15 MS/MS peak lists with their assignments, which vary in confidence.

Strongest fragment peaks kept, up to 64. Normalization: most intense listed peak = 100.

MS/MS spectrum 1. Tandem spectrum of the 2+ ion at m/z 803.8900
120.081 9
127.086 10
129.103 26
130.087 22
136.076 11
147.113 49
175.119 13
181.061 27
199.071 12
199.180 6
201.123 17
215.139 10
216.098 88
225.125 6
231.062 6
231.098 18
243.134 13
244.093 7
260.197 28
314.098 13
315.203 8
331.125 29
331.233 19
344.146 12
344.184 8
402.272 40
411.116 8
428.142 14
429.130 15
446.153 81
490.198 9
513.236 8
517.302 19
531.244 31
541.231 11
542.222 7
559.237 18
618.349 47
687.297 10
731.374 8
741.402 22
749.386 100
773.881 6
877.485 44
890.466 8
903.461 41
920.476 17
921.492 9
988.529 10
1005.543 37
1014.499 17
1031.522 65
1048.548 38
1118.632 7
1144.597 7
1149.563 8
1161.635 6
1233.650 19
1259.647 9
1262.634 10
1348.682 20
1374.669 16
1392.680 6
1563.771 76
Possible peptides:
1) SQDDIQK[+43.0058]MTDAAIK, 0.90
Formula: C65H111N19O26S; Backbone bonds with an ion: 12 of 13; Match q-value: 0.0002; Source protein: Ribosome-recycling factor (frr, A0ABD0BS30); Organism: Enterobacter cloacae; Neutral mass: 1605.765 Da
Ion assignments:
y1-H2O: 129.103
y1-NH3: 130.087
y1: 147.113
b2-NH3: 199.071
b2: 216.098
internal DD: 231.062
internal QD: 244.093
y2: 260.197
b3-NH3: 314.098
b3: 331.125
y3: 331.233
internal DDI: 344.146
y4: 402.272
b4-H2O: 428.142
b4-NH3: 429.130
b4: 446.153
y5: 517.302
a5: 531.244
b5-H2O: 541.231
b5: 559.237
y6: 618.349
b6: 687.297
y7-H2O: 731.374
y7: 749.386
y8-NH3: 903.461
y9-NH3: 1031.522
y9: 1048.548
y10-NH3: 1144.597
y10: 1161.635
y11-NH3: 1259.647
y12-NH3: 1374.669

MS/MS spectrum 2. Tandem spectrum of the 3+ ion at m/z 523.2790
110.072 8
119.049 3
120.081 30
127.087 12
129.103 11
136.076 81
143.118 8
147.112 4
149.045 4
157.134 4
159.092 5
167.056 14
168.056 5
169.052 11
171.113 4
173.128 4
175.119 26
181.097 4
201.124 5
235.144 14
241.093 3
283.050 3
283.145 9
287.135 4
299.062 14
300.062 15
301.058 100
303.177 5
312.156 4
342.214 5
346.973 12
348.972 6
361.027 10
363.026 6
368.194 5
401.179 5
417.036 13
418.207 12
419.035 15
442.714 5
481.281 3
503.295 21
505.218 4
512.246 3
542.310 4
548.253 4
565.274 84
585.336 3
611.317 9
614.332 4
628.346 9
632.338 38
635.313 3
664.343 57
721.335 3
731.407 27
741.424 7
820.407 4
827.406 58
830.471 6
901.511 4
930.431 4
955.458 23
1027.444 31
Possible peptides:
1) VAK[+43.0058]SAAGIYVFNER, 0.90
Formula: C70H110N20O21; Backbone bonds with an ion: 8 of 13; Source protein: Oxygen-insensitive NAD(P)H nitroreductase (nfsB, A0A7H8UKH5); Organism: Enterobacter cloacae; Neutral mass: 1566.815 Da
Ion assignments:
F immonium: 120.081
Y immonium: 136.076
a2: 143.118
b2: 171.113
y1: 175.119
y4++: 283.145
y2-NH3: 287.135
b3: 342.214
y3-NH3: 401.179
y3: 418.207
y4-NH3: 548.253
y4: 565.274
b7-NH3: 611.317
b7: 628.346
y5: 664.343
b8: 741.424
y6: 827.406

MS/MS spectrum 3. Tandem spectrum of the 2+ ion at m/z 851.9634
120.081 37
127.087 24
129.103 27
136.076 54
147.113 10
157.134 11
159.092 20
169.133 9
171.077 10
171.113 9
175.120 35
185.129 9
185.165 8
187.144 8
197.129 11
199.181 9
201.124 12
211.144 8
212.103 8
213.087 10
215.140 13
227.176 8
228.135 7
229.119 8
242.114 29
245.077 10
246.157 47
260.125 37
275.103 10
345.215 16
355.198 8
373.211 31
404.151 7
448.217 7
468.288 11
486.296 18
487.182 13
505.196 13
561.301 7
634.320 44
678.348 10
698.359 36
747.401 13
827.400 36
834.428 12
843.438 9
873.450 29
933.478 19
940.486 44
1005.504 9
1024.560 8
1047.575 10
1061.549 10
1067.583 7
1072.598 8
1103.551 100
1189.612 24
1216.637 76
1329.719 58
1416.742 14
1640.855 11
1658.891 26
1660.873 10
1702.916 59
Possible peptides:
1) TSAILLYLEHLSDAR at M+1, 0.99
Formula: C76H124N20O24; Backbone bonds with an ion: 11 of 14; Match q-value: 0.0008; Neutral mass: 1701.912 Da (M+1 peak)
Ion assignments:
Y immonium: 136.076
internal AI-CO: 157.134
b2-H2O: 171.077
y1: 175.120
internal AI: 185.129
internal IL-CO: 199.181
internal LS: 201.124
internal IL: 227.176
b3-H2O: 242.114
y2: 246.157
b3: 260.125
a4: 345.215
b4-H2O: 355.198
b4: 373.211
y4: 448.217
b5-H2O: 468.288
b5: 486.296
y5: 561.301
y6: 698.359
y7: 827.400
y8: 940.486
y9: 1103.551
y10: 1216.637
y11: 1329.719

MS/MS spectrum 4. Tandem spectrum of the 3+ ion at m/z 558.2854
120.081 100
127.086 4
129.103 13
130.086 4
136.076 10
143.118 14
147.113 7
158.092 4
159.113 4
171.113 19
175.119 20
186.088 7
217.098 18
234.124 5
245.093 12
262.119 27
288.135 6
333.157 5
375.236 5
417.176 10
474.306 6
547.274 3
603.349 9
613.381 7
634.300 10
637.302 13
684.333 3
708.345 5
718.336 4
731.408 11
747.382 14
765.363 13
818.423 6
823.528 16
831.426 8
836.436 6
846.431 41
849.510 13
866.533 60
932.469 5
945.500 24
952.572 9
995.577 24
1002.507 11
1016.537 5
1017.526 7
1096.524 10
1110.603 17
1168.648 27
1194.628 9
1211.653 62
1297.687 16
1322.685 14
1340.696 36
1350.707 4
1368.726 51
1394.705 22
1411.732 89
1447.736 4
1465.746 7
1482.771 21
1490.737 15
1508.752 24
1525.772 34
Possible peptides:
1) FNAETDEPRPGLK[+43.0058]R, 0.65
Neutral mass: 1671.834 Da
Ion assignments:
F immonium: 120.081
internal GL-CO: 143.118
y1-NH3: 158.092
internal GL: 171.113
y1: 175.119
internal NA: 186.088
a2: 234.124
b2-NH3: 245.093
b2: 262.119
b3: 333.157
y5: 613.381
y7-NH3: 849.510
y7: 866.533
y8: 995.577
y9: 1110.603
y10-NH3: 1194.628
y10: 1211.653
y11-H2O: 1322.685
y11: 1340.696
y12-NH3: 1394.705
y12: 1411.732
y13-NH3: 1508.752
y13: 1525.772

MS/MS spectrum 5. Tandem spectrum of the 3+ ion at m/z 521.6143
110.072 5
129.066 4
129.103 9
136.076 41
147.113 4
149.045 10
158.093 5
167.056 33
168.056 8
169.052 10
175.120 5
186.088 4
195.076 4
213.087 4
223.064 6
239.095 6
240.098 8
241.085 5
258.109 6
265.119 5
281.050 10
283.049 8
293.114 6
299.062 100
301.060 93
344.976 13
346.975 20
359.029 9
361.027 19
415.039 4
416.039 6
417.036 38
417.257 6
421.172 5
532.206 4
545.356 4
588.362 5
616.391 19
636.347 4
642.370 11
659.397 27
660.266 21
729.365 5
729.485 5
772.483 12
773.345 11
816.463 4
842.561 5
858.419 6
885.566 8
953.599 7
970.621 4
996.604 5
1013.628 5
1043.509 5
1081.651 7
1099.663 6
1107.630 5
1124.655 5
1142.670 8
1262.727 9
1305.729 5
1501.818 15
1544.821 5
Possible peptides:
1) QEYEQLIAK[+43.0058]NRK, 0.90
Formula: C67H111N21O22; Backbone bonds with an ion: 9 of 11; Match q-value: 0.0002; Source protein: Keratin, type I cytoskeletal 9 (KRT9, P35527); Organism: Homo sapiens; Neutral mass: 1561.821 Da
Ion assignments:
y1-H2O: 129.103
Y immonium: 136.076
y1: 147.113
b2-H2O: 240.098
b2-NH3: 241.085
b2: 258.109
y3: 417.257
b3: 421.172
b4-H2O: 532.206
y4: 588.362
y5-NH3: 642.370
y5: 659.397
b5-H2O: 660.266
y6: 772.483
b6-H2O: 773.345
y7: 885.566
y8-NH3: 996.604
y8: 1013.628
y9-H2O: 1124.655
y9: 1142.670
y10: 1305.729

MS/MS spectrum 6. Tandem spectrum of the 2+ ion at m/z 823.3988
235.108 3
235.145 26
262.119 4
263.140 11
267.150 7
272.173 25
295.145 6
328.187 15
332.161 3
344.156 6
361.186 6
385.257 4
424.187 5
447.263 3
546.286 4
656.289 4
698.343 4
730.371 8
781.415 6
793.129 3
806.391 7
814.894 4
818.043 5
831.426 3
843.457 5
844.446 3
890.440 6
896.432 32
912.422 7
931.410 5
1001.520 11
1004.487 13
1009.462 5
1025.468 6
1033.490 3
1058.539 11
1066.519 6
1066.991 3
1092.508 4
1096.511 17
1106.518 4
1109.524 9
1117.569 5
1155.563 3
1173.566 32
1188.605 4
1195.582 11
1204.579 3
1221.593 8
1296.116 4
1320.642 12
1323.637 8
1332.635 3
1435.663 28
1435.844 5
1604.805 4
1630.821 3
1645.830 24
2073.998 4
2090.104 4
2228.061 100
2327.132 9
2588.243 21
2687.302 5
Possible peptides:
1) FFELYDEK[+43.0058]NELR, 0.35
Neutral mass: 1644.783 Da
Ion assignments:
a2: 267.150
b2: 295.145
b3: 424.187
precursor-NH3++: 814.894
y6: 831.426
y8-NH3: 1092.508
y8: 1109.524
y9-H2O: 1204.579

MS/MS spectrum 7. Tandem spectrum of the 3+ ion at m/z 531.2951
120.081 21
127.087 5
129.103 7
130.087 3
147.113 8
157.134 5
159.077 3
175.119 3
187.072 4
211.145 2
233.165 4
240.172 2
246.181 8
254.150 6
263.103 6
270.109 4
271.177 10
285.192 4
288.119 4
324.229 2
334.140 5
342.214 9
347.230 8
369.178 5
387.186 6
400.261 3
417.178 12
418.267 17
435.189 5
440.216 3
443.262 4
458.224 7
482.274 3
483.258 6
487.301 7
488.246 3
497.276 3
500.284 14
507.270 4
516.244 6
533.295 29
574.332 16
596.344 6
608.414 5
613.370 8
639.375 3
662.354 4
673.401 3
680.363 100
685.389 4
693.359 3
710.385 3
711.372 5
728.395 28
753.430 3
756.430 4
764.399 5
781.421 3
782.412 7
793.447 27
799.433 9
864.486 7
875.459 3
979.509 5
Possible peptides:
1) VK[+43.0058]ATGLDALFDATVK, 0.65
2) [+43.0058]-VKATGLDALFDATVK, 0.25
Source protein: Phosphopentomutase (deoB, A0AAW6S8W1); Organism: Enterobacter cloacae; Neutral mass: 1590.863 Da
Ion assignments for the first candidate:
F immonium: 120.081
b2-H2O++: 127.087
y1-H2O: 129.103
y1-NH3: 130.087
y1: 147.113
internal TG: 159.077
internal DA: 187.072
y2: 246.181
b2-NH3: 254.150
internal FD: 263.103
internal DAT-H2O: 270.109
b2: 271.177
internal DAT: 288.119
internal FDA: 334.140
b3: 342.214
y3: 347.230
internal TGLD: 387.186
y4-H2O: 400.261
y4: 418.267
internal FDAT: 435.189
b4: 443.262
b5-H2O: 482.274
b5-NH3: 483.258
b5: 500.284
y5: 533.295
b6-NH3: 596.344
b6: 613.370
y6-H2O: 662.354
y6: 680.363
b7-H2O: 710.385
b7-NH3: 711.372
b7: 728.395
b8-H2O: 781.421
b8-NH3: 782.412
y7: 793.447
b8: 799.433
y8: 864.486
y9: 979.509

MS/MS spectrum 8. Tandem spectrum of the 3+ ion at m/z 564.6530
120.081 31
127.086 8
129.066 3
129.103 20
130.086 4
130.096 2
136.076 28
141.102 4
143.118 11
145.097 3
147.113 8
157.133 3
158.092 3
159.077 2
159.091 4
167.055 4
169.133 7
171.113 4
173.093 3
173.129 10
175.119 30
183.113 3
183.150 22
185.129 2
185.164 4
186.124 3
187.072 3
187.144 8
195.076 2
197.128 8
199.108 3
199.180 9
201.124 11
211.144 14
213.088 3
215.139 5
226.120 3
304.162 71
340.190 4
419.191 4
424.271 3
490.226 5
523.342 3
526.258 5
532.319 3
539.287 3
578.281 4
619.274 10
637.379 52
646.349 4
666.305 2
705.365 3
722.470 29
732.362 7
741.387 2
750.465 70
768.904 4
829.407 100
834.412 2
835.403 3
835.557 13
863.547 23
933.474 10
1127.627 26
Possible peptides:
1) GRPIVNLLPLEAN[+0.9840]ER, 0.99
Formula: C74H126N22O23; Backbone bonds with an ion: 11 of 14; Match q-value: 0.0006; Neutral mass: 1690.937 Da
Ion assignments:
y1-NH3: 158.092
internal AN[+0.9840]-CO: 159.077
y1: 175.119
internal PI-CO: 183.150
internal AN[+0.9840]: 187.072
internal PI: 211.144
y2: 304.162
internal PLE: 340.190
y3: 419.191
b4: 424.271
y4: 490.226
b5: 523.342
y5: 619.274
b6: 637.379
a7: 722.470
y6: 732.362
b7: 750.465
y7: 829.407
a8: 835.557
b8: 863.547

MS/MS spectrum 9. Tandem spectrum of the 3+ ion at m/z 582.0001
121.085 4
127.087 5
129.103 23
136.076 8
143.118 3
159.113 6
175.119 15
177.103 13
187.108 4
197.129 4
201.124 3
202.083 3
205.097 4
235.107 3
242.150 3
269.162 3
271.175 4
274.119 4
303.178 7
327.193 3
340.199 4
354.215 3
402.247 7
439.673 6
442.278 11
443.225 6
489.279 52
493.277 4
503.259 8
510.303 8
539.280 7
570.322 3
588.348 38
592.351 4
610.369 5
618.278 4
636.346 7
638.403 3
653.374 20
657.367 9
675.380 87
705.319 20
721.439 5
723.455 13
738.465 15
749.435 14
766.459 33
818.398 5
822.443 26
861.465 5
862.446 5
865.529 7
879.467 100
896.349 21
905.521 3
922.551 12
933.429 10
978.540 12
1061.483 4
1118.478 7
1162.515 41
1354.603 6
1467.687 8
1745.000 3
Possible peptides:
1) GAKPK[+43.0058]AGLVGFSVSNLR, 0.85
2) GAK[+43.0058]PKAGLVGFSVSNLR, 0.05
Formula: C77H130N24O22; Backbone bonds with an ion: 10 of 16; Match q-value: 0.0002; Neutral mass: 1742.978 Da
Ion assignments for the first candidate:
internal SV-CO: 159.113
y1: 175.119
internal GF-CO: 177.103
internal SV: 187.108
internal SN: 202.083
internal GF: 205.097
internal FS: 235.107
internal AGL: 242.150
internal PK[+43.0058]: 269.162
y2-NH3: 271.175
b7++: 327.193
internal PK[+43.0058]A: 340.199
b4: 354.215
y3: 402.247
y4: 489.279
internal PK[+43.0058]AGL: 510.303
y5: 588.348
b7-NH3: 636.346
b7: 653.374
y6-H2O: 657.367
y6: 675.380
a8: 738.465
b8-NH3: 749.435
b8: 766.459
y7: 822.443
y8-H2O: 861.465
y8-NH3: 862.446
b9: 865.529
y8: 879.467
b10-NH3: 905.521
b10: 922.551
y9: 978.540

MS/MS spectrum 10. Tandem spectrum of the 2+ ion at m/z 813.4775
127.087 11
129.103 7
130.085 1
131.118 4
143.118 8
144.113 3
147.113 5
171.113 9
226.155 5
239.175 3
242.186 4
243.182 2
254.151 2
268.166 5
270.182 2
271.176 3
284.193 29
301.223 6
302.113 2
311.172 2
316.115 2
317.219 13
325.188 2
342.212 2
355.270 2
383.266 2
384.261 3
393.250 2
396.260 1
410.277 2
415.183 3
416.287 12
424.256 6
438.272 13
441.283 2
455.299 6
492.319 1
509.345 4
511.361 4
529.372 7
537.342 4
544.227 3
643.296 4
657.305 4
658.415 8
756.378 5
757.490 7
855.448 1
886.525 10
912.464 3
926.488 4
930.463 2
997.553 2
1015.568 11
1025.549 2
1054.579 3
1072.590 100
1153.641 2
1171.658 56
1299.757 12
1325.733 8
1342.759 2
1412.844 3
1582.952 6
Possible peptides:
1) GIIK[+43.0058]VGEEVEIVGIK, 0.90
Formula: C73H128N18O23; Backbone bonds with an ion: 12 of 14; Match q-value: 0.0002; Neutral mass: 1624.940 Da
Ion assignments:
y1-H2O: 129.103
y1-NH3: 130.085
a2: 143.118
y1: 147.113
b2: 171.113
y2-H2O: 242.186
internal K[+43.0058]V-CO: 243.182
internal IVG: 270.182
internal K[+43.0058]V: 271.176
internal GEE: 316.115
y3: 317.219
internal IVGI: 383.266
internal IK[+43.0058]V: 384.261
internal VGEE: 415.183
y4: 416.287
b4-NH3: 438.272
internal IK[+43.0058]VG: 441.283
b4: 455.299
y5: 529.372
b5-NH3: 537.342
y6: 658.415
y7: 757.490
y8: 886.525
y9-H2O: 997.553
y9: 1015.568
y10-H2O: 1054.579
y10: 1072.590
y11-H2O: 1153.641
y11: 1171.658
y12-NH3: 1325.733
y12: 1342.759

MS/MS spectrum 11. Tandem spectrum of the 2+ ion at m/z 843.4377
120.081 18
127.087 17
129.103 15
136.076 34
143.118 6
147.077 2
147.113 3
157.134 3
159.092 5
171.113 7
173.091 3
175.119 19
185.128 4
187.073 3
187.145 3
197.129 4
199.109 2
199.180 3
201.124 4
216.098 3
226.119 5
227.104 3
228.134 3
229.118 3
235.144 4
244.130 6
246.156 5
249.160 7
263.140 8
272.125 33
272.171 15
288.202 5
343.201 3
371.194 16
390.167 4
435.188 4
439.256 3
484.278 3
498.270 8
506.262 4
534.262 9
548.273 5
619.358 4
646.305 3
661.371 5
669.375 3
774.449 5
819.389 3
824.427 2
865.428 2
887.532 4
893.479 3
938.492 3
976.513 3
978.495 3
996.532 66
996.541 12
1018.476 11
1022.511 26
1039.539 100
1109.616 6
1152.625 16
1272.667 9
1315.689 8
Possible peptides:
1) DGVVYLPC[+57.0215]IK[+43.0058]PEPR, 0.90
Formula: C75H120N20O22S; Backbone bonds with an ion: 8 of 13; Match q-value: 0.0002; Neutral mass: 1684.861 Da
Ion assignments:
Y immonium: 136.076
y1: 175.119
internal PE-CO: 199.109
internal PE: 227.104
internal VY-CO: 235.144
a3: 244.130
internal VY: 263.140
b3: 272.125
y2: 272.171
a4: 343.201
b4: 371.194
y4: 498.270
a5: 506.262
b5: 534.262
y5: 669.375
y8-NH3: 1022.511
y8: 1039.539
y9: 1152.625
y10: 1315.689

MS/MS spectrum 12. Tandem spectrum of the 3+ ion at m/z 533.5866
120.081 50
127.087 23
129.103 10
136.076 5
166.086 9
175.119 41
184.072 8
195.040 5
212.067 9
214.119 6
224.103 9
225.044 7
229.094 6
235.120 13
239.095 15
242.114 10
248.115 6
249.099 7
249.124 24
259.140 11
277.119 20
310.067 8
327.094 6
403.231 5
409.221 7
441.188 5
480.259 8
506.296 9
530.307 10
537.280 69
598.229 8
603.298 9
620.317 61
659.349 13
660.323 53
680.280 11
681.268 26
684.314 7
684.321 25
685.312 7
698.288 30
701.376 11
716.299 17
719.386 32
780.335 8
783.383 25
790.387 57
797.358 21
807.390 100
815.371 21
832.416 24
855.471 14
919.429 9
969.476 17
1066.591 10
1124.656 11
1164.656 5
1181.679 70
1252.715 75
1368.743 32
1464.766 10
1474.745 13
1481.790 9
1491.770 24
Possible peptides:
1) QHGYETVVM[+15.9949]GASFR at M+1, 0.99
Formula: C69H104N20O22S; Backbone bonds with an ion: 7 of 13; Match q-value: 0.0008; Neutral mass: 1597.738 Da (M+1 peak)
Ion assignments:
F immonium: 120.081
Y immonium: 136.076
y1: 175.119
b2-H2O: 248.115
b2-NH3: 249.099
y3: 409.221
y4: 480.259
y5: 537.280
b5-NH3: 598.229
y6-CH4SO: 620.317
y6: 684.314
y6 isotope: 685.312
b6-H2O: 698.288
b6: 716.299
y7-CH4SO: 719.386
y7: 783.383
b7-H2O: 797.358
b7: 815.371

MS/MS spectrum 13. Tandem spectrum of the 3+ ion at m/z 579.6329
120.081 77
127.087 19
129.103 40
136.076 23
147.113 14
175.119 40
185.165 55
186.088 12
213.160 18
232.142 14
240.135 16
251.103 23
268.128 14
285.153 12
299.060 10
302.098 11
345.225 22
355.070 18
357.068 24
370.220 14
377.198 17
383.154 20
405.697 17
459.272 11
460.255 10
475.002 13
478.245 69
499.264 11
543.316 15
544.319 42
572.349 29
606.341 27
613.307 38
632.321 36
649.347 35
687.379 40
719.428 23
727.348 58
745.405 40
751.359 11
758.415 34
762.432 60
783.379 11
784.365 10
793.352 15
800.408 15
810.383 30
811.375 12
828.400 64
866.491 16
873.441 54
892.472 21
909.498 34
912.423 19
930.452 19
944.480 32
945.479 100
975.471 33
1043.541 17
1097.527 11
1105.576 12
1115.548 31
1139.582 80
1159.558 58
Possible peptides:
1) RVNENNTFLK[+43.0058]TMAR, 0.90
Formula: C72H121N25O23S; Backbone bonds with an ion: 10 of 13; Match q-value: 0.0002; Source protein: Valine--tRNA ligase (valS, A0AB37VKY5); Organism: Enterobacter cloacae; Neutral mass: 1735.877 Da
Ion assignments:
F immonium: 120.081
y1: 175.119
b3: 370.220
y3: 377.198
b7-H2O++: 405.697
y4: 478.245
b4: 499.264
b5: 613.307
y5-NH3: 632.321
y5: 649.347
b6: 727.348
y6-NH3: 745.405
y6: 762.432
a7: 800.408
b7-H2O: 810.383
b7-NH3: 811.375
b7: 828.400
y7-NH3: 892.472
y7: 909.498
b8: 975.471

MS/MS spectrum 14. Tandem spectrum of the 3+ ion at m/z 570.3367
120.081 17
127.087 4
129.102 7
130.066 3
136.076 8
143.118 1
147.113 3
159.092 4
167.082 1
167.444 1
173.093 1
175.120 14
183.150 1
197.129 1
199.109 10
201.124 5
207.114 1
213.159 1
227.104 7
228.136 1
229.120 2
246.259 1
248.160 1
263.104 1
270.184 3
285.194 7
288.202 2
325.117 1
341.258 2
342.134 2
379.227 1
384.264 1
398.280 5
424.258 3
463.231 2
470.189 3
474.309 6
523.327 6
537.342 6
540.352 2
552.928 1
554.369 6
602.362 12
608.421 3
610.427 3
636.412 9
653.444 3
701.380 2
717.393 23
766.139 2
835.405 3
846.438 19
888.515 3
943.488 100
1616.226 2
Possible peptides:
1) IK[+43.0058]LVGVIPEDQSVLR, 0.70
2) [+43.0058]-IKLVGVIPEDQSVLR, 0.20
Neutral mass: 1707.988 Da
Ion assignments for the first candidate:
y1: 175.120
internal PE-CO: 199.109
internal LV: 213.159
internal PE: 227.104
internal LVG: 270.184
b2: 285.194
y2: 288.202
internal PED: 342.134
internal K[+43.0058]LV: 384.264
b3: 398.280
internal PEDQ: 470.189
y4: 474.309
b5-NH3: 537.342
b5: 554.369
y5: 602.362
b6-NH3: 636.412
b6: 653.444
y6: 717.393
y7: 846.438
y8: 943.488

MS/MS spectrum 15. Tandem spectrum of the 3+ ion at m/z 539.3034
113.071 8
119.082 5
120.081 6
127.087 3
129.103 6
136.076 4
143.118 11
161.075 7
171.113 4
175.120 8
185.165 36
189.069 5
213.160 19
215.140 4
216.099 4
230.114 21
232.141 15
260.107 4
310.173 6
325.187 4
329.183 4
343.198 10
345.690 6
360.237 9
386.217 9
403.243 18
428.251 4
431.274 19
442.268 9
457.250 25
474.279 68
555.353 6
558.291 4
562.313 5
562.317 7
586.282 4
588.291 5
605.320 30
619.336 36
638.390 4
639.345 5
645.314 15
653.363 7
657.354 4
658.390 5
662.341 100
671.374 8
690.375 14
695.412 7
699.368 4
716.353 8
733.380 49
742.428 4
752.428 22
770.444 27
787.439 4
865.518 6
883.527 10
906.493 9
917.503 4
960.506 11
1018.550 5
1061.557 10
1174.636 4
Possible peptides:
1) VITQLTGGLAGMAK[+43.0058]GR, 0.90
Formula: C68H122N22O21S; Backbone bonds with an ion: 12 of 15; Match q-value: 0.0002; Neutral mass: 1614.888 Da
Ion assignments:
internal GL-CO: 143.118
internal GM-CO: 161.075
internal GL: 171.113
y1: 175.120
a2: 185.165
internal GM: 189.069
b2: 213.160
internal IT: 215.140
internal TGG: 216.099
internal TQ: 230.114
y2: 232.141
internal AGM: 260.107
internal ITQ-H2O: 325.187
internal LTGG: 329.183
internal ITQ: 343.198
y3-NH3: 386.217
y3: 403.243
b4: 442.268
y4-NH3: 457.250
y4: 474.279
b5: 555.353
y5-NH3: 588.291
y5: 605.320
b6-H2O: 638.390
y6-NH3: 645.314
y6: 662.341
b7-H2O: 695.412
y7-NH3: 716.353
y7: 733.380
b8-H2O: 752.428
b8: 770.444
b9-H2O: 865.518
b9: 883.527
y10: 960.506
y11: 1061.557
y12: 1174.636

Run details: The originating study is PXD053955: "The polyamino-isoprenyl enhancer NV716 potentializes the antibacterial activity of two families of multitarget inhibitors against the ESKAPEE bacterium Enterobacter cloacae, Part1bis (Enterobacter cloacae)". The sample is from Enterobacter cloacae. The proteins had been digested by trypsin. Spectra from Q Exactive Plus. The software merged each recognised isotope cluster into one peak at charge 1.